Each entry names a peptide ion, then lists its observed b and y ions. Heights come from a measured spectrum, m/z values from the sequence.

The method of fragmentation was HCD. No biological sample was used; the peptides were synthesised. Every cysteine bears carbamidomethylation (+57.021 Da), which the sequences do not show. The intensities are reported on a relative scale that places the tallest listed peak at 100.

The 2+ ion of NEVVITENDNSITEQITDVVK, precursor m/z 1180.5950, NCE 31
[
147.113  4 = y1
244.093  61 = b2
246.181  7 = y2
343.161  100 = b3
345.250  6 = y3
442.230  48 = b4
460.277  7 = y4
555.314  6 = b5
561.324  16 = y5
656.361  3 = b6
674.408  10 = y6
802.467  10 = y7
931.509  7 = y8
1032.557  25 = y9
1145.641  6 = y10
1232.673  8 = y11
1346.716  9 = y12
1558.723  2 = b14
1575.786  13 = y14
1704.829  9 = y15
1805.876  18 = y16
1918.960  8 = y17
]

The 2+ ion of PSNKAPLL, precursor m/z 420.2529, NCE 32
[
132.102  45 = y1
185.092  27 = b2
245.186  25 = y2
249.637  13 = b5++
298.164  100 = b6++
299.135  14 = b3
342.239  71 = y3
354.706  23 = b7++
413.276  23 = y4
427.230  47 = b4
498.267  75 = b5
541.371  9 = y5
595.320  12 = b6
655.414  11 = y6
708.404  21 = b7
742.446  32 = y7
]

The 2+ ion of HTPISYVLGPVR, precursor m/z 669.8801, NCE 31
[
175.119  2 = y1
239.114  69 = b2
428.262  4 = y4
541.346  4 = y5
550.827  3 = y10++
601.351  2 = y11++
640.414  3 = y6
803.477  3 = y7
890.509  10 = y8
1003.594  4 = y9
1100.646  100 = y10
1201.694  6 = y11
]

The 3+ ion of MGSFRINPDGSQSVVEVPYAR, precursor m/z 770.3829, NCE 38
[
175.119  44 = y1
189.069  8 = b2
246.156  7 = y2
253.640  5 = y4++
276.101  6 = b3
403.703  4 = b7++
409.219  7 = y3
506.272  90 = y4
509.742  3 = b9++
538.253  7 = b10++
579.271  23 = b5
581.769  2 = b11++
605.341  76 = y5
692.355  7 = b6
734.383  70 = y6
788.383  3 = b15++
806.398  79 = b7
833.452  100 = y7
932.520  28 = y8
1018.477  46 = b9
1019.552  45 = y9
1032.496  2 = b19++
1075.499  18 = b10
1162.531  15 = b11
1290.590  3 = b12
1377.622  5 = b13
]

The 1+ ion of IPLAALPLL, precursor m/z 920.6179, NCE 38
[
211.144  100 = b2
245.186  9 = y2
324.228  32 = b3
342.239  18 = y3
395.265  35 = b4
455.323  4 = y4
466.302  53 = b5
579.386  3 = b6
]

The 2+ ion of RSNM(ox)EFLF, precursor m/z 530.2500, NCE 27
[
166.086  61 = y1
253.113  4 = b4++
279.170  23 = y2
317.634  31 = b5++
358.183  2 = b3
391.169  13 = b6++
447.711  2 = b7++
505.219  6 = b4
634.261  63 = b5
781.330  100 = b6
894.414  70 = b7
]

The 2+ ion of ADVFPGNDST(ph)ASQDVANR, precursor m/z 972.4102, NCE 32
[
175.119  14 = y1
187.071  12 = b2
286.140  100 = b3
289.162  13 = y2
360.199  37 = y3
433.208  11 = b4
459.267  29 = y4
574.294  15 = y5
702.353  12 = y6
756.310  94 = y14++
789.385  48 = y7
829.844  21 = y15++
860.422  54 = y8
1128.468  14 = y10
1243.495  7 = y11
1511.612  43 = y14
]